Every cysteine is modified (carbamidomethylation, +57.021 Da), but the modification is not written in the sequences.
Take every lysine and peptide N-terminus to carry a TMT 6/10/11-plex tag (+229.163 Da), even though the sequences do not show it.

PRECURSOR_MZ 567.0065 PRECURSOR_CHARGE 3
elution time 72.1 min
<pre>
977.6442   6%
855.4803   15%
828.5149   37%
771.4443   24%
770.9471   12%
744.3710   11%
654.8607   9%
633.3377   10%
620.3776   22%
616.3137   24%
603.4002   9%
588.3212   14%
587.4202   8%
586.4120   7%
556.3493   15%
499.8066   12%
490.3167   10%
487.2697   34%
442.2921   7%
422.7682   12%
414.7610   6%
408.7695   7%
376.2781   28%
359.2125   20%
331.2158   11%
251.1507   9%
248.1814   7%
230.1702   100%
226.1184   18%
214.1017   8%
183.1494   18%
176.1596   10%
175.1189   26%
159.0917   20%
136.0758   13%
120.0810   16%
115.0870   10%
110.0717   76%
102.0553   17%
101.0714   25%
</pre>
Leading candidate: AGKEPGLQVWR [strong]
Mods: only the fixed ones
Error: -0.4 ppm
Share of listed intensity explained: 38%
Backbone bonds with an ion: 5 of 10
Organism: Canis lupus
Measured neutral mass: 1697.998 Da
Stretches of unproven order: A1-E4, P5-G6, V9-W10
Annotation: {"Q immonium": 101.0714, "E immonium": 102.0553, "W immonium": 159.0917, "y1": 175.1189, "cleaved tag": 230.1702, "b4²⁺": 422.7682, "b6²⁺": 499.8066, "b7²⁺": 556.3493, "y4": 588.3212, "b8²⁺": 620.3776, "y7": 855.4803}

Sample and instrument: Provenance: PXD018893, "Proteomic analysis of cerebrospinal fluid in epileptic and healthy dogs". The sample derives from Canis lupus familiaris. Recorded for this sample: material: cerebrospinal fluid. The proteins underwent trypsin digestion. Instrument used: Q Exactive Plus.